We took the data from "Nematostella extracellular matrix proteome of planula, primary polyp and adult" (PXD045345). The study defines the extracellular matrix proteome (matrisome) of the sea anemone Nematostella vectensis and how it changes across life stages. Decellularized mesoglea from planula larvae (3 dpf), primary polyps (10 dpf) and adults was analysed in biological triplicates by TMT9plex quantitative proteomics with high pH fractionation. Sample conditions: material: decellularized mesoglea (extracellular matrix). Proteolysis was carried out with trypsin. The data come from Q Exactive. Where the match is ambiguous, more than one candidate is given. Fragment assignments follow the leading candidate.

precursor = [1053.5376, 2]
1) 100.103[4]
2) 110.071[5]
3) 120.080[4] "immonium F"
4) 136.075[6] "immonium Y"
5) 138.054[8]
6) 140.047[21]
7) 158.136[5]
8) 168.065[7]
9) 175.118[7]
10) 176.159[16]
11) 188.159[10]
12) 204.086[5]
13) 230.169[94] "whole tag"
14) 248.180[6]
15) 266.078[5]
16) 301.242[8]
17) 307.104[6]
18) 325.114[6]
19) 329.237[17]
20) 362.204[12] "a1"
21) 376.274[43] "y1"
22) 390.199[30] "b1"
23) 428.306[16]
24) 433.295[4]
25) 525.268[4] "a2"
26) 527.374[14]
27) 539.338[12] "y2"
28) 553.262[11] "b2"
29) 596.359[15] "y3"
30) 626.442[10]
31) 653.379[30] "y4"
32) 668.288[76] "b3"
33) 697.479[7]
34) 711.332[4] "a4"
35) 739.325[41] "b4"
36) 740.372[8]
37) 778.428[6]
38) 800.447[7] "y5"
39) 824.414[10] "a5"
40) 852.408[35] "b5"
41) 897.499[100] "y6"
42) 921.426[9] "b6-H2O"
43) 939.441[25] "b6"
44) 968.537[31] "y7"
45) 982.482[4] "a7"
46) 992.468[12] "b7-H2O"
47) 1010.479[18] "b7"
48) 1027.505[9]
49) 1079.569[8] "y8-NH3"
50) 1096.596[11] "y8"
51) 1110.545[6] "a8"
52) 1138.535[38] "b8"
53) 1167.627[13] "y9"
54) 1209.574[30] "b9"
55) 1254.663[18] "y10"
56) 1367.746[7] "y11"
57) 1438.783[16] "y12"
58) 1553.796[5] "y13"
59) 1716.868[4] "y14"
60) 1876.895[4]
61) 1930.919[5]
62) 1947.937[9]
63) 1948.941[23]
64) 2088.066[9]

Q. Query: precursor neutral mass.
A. Applying (m/z − 1.00728) × 2 yields 2105.061 Da.

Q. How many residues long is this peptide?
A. 15 amino acid residues.

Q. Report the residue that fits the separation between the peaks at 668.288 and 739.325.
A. Spacing 71.037 -> alanine (A), residue mass 71.037.

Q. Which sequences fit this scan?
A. [TMT6plex]-C[Carbamidomethyl]YDALSAQAPFGGYK[TMT6plex] [0.99]